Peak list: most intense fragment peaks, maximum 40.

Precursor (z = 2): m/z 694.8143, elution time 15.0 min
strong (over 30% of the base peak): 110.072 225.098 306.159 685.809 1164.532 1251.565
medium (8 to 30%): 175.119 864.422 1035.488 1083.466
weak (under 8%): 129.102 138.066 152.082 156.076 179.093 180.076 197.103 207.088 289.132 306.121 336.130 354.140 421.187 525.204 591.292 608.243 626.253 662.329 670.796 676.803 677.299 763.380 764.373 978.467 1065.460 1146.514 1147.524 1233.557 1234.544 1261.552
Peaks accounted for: y1 +R (175.119); y2 +M (306.159); y3 +D (421.187); y5 +GL (591.292); y6 +A (662.329); y7 +T (763.380); y8 +T (864.422); y9 +N (978.467); y10 +G (1035.488); y11 +E (1164.532); y12 +S (1251.565); b2 +HS (225.098); b3 +E (354.140); b5 +GN (525.204); b6 +T (626.253); b11 (1083.466); y2-NH3 (289.132); y11-H2O (1146.514); y12-H2O (1233.557); y12-NH3 (1234.544); b2-H2O (207.088); b3-H2O (336.130); b6-H2O (608.243); b11-H2O (1065.460); a2 (197.103); parent-H2O(2+) (685.809); Imm-H (110.072); y11-H2O+i (1147.524)
Suggested sequence: HSEGNTTAGLDMR - 99%
Formula: C54H89N19O22S
Explained intensity: 91%
Measured neutral mass: 1387.614 Da

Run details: In terms of species, the sample is from Homo sapiens. The sample: run type: fraction series; strain: Hep3B; material: cells; health: hepatocellular carcinoma; method: Q Exactive, data-dependent LC-MS/MS; fraction: fraction 19. The fragments were produced by HCD.